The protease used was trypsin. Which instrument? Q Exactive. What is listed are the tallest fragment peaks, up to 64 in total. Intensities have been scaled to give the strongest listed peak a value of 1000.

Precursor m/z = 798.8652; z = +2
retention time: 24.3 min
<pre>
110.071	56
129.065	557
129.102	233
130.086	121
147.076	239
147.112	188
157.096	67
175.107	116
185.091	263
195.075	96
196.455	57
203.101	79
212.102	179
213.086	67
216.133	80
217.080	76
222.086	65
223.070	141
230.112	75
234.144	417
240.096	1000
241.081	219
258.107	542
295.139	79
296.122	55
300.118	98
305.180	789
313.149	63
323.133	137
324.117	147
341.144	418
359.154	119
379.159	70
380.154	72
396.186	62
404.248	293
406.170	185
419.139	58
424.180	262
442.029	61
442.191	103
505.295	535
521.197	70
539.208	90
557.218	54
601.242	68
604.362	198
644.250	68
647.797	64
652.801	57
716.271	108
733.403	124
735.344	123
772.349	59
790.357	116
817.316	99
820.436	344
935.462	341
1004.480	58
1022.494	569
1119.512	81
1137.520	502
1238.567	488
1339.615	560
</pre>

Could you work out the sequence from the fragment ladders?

Neutral mass 1595.716 Da (precursor m/z 798.8652, 2+).

y ions read from the C-terminal end; the starting point is water plus a proton (19.018):
y1 147.112: +128.094 = K
y2 234.144: +87.032 = S
y3 305.180: +71.036 = A
y4 404.248: +99.068 = V
y5 505.295: +101.047 = T
y6 604.362: +99.067 = V
y7 733.403: +129.041 = E
y8 820.436: +87.033 = S
y9 935.462: +115.026 = D
y10 1022.494: +87.032 = S
y11 1137.520: +115.026 = D
y12 1238.567: +101.047 = T
y13 1339.615: +101.048 = T
Intact peptide (MH+) less the final y ion: 257.11 = a gap consistent with A + W, or E + Q

Series: b; read from: N-terminus; start: a proton (1.007):
b2 258.107: +257.100 = a gap consistent with A + W, or C(+57.02) + P, or E + Q
b3 359.154: +101.047 = T

So far the sequence reads (257.100 Da)TTDSDSEVTVASK, with masses in place of the unread parts.

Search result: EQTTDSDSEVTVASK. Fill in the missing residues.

- EQ: calculated 257.101, observed 257.100
Its calculated mass is 1595.716 Da, and the precursor gives 1595.716.

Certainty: 99%
Explained peaks: y1 +K 147.112; y2 +S 234.144; y3 +A 305.180; y4 +V 404.248; y5 +T 505.295; y6 +V 604.362; y7 +E 733.403; y8 +S 820.436; y9 +D 935.462; y10 +S 1022.494; y11 +D 1137.520; y12 +T 1238.567; y13 +T 1339.615; b2 +EQ 258.107; b3 +T 359.154; y1-H2O 129.102; y1-NH3 130.086; y2-H2O 216.133; y10-H2O 1004.480; y11-H2O 1119.512; b2-H2O 240.096; b2-NH3 241.081; b3-H2O 341.144; b4-H2O 442.191; b5-H2O 557.218; b6-H2O 644.250; a2 230.112; int(TT-CO) 175.107; int(TT-H2O) 185.091; int(TT) 203.101; int(TD) 217.080; int(TDSD) 419.139